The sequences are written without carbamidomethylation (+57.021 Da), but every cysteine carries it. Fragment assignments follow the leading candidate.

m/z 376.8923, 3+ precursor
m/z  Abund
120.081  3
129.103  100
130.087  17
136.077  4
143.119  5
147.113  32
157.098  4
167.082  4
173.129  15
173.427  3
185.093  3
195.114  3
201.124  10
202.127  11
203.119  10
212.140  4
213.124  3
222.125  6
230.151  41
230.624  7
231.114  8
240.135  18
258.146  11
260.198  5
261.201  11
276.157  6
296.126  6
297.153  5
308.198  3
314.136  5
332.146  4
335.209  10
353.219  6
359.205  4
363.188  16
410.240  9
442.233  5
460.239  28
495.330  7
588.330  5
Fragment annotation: 147.113 [y1 +K]; 276.157 [y2 +E]; 363.188 [y3 +S]; 460.239 [y4 +P]; 230.624 [y4²⁺]; 588.330 [y5 +K]; 258.146 [b2 +EK]; 129.103 [y1-H2O]; 130.087 [y1-NH3]; 442.233 [y4-H2O]; 240.135 [b2-H2O]; 353.219 [b3-H2O]; 410.240 [b4-H2O]; 230.151 [a2]; 157.098 [internal-PS-CO]; 167.082 [internal-PS-H2O]; 185.093 [internal-PS]; 296.126 [internal-PSE-H2O]; 314.136 [internal-PSE]
Candidate: EKLGIKPSEK 99%
Modifications: none
Elemental formula: C50H89N13O16
Monoisotopic mass: 1127.6550 Da
Mass error: +0.0 ppm
Share of listed intensity explained: 71%
Protein match: UDP-N-acetylglucosamine--N-acetylmuramyl-(pentapeptide) pyrophosphoryl-undecaprenol N-acetylglucosamine transferase (murG, Q8R5N5)

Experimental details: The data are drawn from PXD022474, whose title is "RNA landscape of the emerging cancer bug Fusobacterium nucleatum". This sample is of Fusobacterium nucleatum subsp. nucleatum ATCC 23726 origin. Conditions of this sample: strain: ATCC 23726. The proteins underwent trypsin digestion. Instrument = Orbitrap Fusion; fragmentation = HCD.